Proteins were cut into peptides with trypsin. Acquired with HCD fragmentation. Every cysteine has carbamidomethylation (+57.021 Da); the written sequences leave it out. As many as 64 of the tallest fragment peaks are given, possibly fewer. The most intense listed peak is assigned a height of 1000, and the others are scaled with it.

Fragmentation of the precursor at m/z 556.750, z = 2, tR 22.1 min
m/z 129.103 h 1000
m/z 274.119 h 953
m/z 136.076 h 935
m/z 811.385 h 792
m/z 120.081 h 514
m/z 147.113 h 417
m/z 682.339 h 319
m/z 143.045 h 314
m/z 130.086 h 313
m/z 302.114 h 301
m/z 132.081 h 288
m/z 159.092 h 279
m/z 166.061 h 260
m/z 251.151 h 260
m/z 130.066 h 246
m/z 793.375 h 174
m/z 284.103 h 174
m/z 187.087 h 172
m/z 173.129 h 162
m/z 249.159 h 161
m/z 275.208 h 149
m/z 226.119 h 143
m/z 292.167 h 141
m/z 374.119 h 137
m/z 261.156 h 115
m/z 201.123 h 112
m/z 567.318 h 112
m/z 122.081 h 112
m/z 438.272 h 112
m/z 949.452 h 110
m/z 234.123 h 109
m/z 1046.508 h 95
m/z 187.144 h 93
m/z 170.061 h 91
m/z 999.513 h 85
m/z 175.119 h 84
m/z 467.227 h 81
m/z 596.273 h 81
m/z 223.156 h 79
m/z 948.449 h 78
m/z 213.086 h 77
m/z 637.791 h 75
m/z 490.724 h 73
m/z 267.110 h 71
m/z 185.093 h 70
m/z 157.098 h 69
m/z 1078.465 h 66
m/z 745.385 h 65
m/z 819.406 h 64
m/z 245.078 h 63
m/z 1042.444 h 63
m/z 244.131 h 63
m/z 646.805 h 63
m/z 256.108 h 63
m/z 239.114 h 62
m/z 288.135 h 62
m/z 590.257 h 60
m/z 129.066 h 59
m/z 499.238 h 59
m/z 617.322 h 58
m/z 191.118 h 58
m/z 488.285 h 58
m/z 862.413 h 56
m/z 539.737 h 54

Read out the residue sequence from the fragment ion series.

Converting the precursor at m/z 556.750 (2+) to neutral mass gives 1111.485 Da.

y series | from C-terminus | start H2O + H+ (19.018):
y1 147.113: +128.095 = K
y2 275.208: +128.095 = K
y3 438.272: +163.064 = Y
y4 567.318: +129.046 = E
y5 682.339: +115.021 = D
y6 811.385: +129.046 = E
Remainder from the last y ion to MH+: 301.11 = possibly D + W

Reading, N- to C-terminus: [gap 301.11]EDEYKK (unresolved stretches are given as masses).

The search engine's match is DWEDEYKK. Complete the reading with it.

301.11 = DW (calculated 301.106)
Calculated mass 1111.482 Da; observed 1111.485 Da.

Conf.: very high, 99%
Fragment assignments: y1-H2O (129.103); y1-NH3 (130.086); imm(Y) (136.076); y1 (147.113); imm(W) (159.092); internal ED (245.078); a2 (274.119); y2 (275.208); b2-H2O (284.103); internal YK (292.167); b2 (302.114); internal EDE (374.119); y3 (438.272); y7-NH3^2 (490.724); y7^2 (499.238); y4 (567.318); y5 (682.339); y6-H2O (793.375); y6 (811.385)